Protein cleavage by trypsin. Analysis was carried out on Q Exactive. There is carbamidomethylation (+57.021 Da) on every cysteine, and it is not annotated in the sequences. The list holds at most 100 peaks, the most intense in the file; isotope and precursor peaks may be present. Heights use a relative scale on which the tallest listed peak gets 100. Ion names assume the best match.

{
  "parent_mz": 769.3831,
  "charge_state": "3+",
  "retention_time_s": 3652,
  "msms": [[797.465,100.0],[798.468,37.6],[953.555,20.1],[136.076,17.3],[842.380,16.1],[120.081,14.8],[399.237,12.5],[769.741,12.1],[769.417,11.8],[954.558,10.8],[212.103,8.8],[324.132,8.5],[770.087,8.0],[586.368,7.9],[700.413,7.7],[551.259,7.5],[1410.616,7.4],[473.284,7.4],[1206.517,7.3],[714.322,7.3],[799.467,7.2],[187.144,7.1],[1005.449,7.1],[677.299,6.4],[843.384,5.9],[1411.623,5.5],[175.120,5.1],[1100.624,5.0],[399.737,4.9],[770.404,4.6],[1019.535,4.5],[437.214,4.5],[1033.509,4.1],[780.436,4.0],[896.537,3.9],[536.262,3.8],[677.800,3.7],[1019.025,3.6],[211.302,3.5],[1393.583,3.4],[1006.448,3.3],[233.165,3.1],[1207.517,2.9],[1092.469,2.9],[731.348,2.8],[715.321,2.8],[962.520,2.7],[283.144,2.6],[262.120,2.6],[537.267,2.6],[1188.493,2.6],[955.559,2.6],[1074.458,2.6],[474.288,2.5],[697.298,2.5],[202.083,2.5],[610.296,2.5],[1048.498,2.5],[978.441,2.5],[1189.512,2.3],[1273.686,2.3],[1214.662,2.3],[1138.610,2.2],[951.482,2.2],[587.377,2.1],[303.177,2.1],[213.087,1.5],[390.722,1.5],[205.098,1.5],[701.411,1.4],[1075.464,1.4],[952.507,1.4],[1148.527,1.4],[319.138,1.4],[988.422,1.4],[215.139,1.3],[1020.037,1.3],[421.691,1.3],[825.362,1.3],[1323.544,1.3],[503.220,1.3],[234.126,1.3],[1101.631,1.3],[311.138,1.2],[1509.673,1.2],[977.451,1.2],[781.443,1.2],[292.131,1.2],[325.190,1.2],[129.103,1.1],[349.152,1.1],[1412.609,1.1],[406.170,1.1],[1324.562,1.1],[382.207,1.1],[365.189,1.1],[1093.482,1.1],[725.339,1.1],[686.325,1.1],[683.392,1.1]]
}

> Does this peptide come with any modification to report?
No.

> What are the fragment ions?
[(797.465, "y7"), (798.468, "y7 isotope"), (953.555, "y9"), (136.076, "imm Y"), (842.380, "b7"), (120.081, "imm F"), (399.237, "y7²⁺"), (954.558, "y9 isotope"), (212.103, "int PN"), (324.132, "b3"), (586.368, "y5"), (700.413, "y6"), (551.259, "b5"), (1410.616, "b12"), (473.284, "y4"), (1206.517, "b10"), (714.322, "b6"), (799.467, "y7 2nd isotope"), (1005.449, "b8"), (677.299, "b11²⁺"), (843.384, "b7 isotope"), (1411.623, "b12 isotope"), (175.120, "y1"), (1100.624, "y10"), (399.737, "y7²⁺ isotope"), (437.214, "b4"), (780.436, "y7-NH3"), (896.537, "y8"), (677.800, "b11²⁺ isotope"), (1393.583, "b12-NH3"), (1006.448, "b8 isotope"), (1207.517, "b10 isotope"), (1092.469, "b9"), (715.321, "b6 isotope"), (262.120, "int NF"), (1188.493, "b10-H2O"), (955.559, "y9 2nd isotope"), (1074.458, "b9-H2O"), (474.288, "y4 isotope"), (697.298, "b6-NH3"), (202.083, "int SN"), (1189.512, "b10-NH3"), (1214.662, "y11"), (303.177, "y2"), (390.722, "y7-NH3²⁺"), (205.098, "int FG"), (701.411, "y6 isotope"), (1075.464, "b9-H2O isotope"), (319.138, "int NFG"), (988.422, "b8-NH3"), (421.691, "b7²⁺"), (825.362, "b7-NH3"), (503.220, "b8²⁺"), (234.126, "int NF-CO"), (1101.631, "y10 isotope"), (1509.673, "b13"), (977.451, "a8"), (781.443, "y7-NH3 isotope"), (292.131, "int YQ"), (325.190, "int PNL"), (349.152, "b6-NH3²⁺"), (406.170, "int NYQ"), (382.207, "int PNLG"), (686.325, "a6"), (683.392, "y6-NH3")]

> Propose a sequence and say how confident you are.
{"DAHLNYQYSNFGVPNLGLQR": "99%"}